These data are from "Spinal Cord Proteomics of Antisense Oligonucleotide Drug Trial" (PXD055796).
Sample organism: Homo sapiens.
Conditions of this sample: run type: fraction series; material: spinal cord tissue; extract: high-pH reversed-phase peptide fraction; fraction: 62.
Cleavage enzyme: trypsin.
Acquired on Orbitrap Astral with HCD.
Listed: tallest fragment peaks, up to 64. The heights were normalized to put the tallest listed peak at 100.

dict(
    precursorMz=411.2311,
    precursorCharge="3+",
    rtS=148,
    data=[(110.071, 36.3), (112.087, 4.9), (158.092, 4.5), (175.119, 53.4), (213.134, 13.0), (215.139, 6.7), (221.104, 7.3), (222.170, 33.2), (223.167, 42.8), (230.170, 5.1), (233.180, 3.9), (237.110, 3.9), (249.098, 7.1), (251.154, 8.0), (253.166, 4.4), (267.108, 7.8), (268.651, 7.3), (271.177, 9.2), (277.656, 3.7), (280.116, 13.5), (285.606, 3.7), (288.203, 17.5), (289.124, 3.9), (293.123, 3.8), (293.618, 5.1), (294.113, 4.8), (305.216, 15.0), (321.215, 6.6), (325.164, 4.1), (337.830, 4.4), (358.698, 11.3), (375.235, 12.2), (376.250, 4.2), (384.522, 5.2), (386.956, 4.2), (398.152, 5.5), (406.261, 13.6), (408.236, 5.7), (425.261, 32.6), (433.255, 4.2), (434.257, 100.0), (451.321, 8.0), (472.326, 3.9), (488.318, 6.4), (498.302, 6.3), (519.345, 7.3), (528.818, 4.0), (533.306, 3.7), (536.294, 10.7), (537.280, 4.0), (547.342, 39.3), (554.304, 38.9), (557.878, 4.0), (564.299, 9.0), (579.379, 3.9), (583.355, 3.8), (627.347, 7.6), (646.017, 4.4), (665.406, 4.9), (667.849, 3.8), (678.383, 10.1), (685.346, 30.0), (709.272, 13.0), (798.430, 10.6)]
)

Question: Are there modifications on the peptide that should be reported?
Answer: Yes - a TMTpro tag on the N-terminus.

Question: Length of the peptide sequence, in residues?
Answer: Length: 7 residues.

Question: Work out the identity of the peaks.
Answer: 175.119 y1 +R; 288.203 y2 +I; 425.261 y3 +H; 213.134 y3(2+); 554.304 y4 +E; 277.656 y4(2+); 685.346 y5 +M; 798.430 y6 +I; 434.257 b1 +[TMTpro]-E; 547.342 b2 +I; 678.383 b3 +M; 158.092 y1-17; 271.177 y2-17; 408.236 y3-17; 536.294 y4-18; 537.280 y4-17; 268.651 y4-18(2+); 406.261 a1; 519.345 a2; 249.098 internal-EH-18; 267.108 internal-EH; 398.152 internal-MEH; 110.071 H immonium; 112.087 R-17 immonium; 305.216 cleaved tag

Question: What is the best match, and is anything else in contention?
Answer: [TMTpro]-EIMEHIR
Confidence: confident, 99%

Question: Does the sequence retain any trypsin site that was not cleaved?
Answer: Missed cleavages: none.

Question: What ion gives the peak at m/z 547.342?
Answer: Peak at m/z 547.342, assigned b2: the first 2 residues (EI), charge 1+.

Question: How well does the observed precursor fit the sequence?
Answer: Theoretical m/z 411.2311; mass error -0.1 ppm.

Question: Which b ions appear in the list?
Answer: b1, b2 and b3.